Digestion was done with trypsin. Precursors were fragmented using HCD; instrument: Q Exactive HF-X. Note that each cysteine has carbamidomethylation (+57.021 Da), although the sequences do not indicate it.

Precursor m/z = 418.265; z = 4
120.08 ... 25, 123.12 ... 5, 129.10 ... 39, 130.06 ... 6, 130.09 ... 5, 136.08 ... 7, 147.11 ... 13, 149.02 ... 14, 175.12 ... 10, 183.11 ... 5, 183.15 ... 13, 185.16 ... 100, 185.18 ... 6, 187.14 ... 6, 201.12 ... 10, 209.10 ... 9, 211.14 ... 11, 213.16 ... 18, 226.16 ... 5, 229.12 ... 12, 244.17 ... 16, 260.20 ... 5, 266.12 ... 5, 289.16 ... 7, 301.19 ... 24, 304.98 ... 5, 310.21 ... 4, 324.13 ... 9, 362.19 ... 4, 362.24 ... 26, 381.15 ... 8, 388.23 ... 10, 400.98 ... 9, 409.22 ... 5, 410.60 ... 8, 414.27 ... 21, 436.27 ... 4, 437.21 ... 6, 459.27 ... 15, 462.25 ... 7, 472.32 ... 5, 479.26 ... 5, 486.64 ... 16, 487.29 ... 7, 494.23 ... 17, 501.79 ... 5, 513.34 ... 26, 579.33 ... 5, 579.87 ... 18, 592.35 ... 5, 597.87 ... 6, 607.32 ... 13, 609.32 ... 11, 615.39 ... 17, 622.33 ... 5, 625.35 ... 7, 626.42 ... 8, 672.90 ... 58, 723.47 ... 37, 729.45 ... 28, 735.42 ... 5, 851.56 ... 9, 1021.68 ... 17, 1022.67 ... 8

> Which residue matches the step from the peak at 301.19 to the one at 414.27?
Gap 113.08: leucine or isoleucine (L/I), residue mass 113.08.

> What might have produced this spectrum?
LVLDAHGLKPIVLGPK - 99%

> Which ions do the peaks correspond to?
  147.11 y1
  244.17 y2
  301.19 y3
  414.27 y4
  513.34 y5
  626.42 y6
  723.47 y7
  362.24 y7²⁺
  1021.68 y10
  579.87 y11²⁺
  615.39 y12²⁺
  410.60 y12³⁺
  672.90 y13²⁺
  729.45 y14²⁺
  486.64 y14³⁺
  213.16 b2
  129.10 y1-H2O
  130.09 y1-NH3
  226.16 y2-H2O
  185.16 a2
  183.15 internal-PI-CO
  201.12 internal-LD-CO
  209.10 internal-AH
  211.14 internal-PI
  229.12 internal-LD
  266.12 internal-AHG
  310.21 internal-PIV
  324.13 internal-DAH
  381.15 internal-DAHG
  436.27 internal-HGLK
  437.21 internal-LDAH

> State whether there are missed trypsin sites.
No, none.

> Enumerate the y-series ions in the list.
y1, y2, y3, y4, y5, y6, y7, y10, y11, y12, y13 and y14.

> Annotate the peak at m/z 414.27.
m/z 414.27 is assigned as y4, that is, the last 4 residues (LGPK), charge 1+.

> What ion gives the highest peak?
The peak at m/z 185.16 is a2: the first 2 residues (LV), charge 1+, minus CO.